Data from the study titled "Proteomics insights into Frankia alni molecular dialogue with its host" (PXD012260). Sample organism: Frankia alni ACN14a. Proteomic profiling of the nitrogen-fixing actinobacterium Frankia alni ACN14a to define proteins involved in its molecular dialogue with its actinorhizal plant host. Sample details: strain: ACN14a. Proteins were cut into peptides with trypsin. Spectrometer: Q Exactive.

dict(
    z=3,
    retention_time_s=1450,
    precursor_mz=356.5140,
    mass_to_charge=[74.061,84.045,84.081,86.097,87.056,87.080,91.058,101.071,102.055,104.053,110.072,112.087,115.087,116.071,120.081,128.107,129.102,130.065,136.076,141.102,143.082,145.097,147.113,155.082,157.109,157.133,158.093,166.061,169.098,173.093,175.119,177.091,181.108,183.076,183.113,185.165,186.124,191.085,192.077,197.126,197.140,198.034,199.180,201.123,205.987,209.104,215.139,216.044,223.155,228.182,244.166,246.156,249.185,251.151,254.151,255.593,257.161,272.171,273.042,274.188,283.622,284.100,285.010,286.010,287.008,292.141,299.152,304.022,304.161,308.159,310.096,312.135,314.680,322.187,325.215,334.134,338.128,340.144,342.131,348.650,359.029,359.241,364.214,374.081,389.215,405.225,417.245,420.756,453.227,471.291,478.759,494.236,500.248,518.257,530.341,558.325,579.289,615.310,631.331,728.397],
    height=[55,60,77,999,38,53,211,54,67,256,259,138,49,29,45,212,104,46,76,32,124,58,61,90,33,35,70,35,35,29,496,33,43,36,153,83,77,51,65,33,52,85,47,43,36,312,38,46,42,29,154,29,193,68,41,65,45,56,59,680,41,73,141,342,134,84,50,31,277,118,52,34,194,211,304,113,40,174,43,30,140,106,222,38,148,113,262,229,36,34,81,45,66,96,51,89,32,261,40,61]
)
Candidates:
#1 MAHLPEDVR [firm]
Modified residues: none
Chemical formula: C45H74N14O14S
Intensity explained: 39%
Cleavages seen: 6 of 8
Protein: Histidine kinase/HSP90-like ATPase domain-containing protein (FRAAL6416, Q0RBZ1)
Location: 48-56
Species: Frankia alni
Precursor neutral mass: 1066.520 Da
Stretches of unproven order: M1-H3
Assigned peaks:
84.045: imm. E-H2O
86.097: imm. L/I
102.055: imm. E
104.053: imm. M
110.072: imm. H
112.087: imm. R-NH3
157.109: y1-H2O
158.093: y1-NH3
175.119: y1
257.161: y2-NH3
274.188: y2
299.152: y5-H2O 2+
308.159: y5 2+
322.187: int AHL
340.144: b3
342.131: int PED
389.215: y3
453.227: b4
500.248: y4-H2O
518.257: y4
615.310: y5
728.397: y6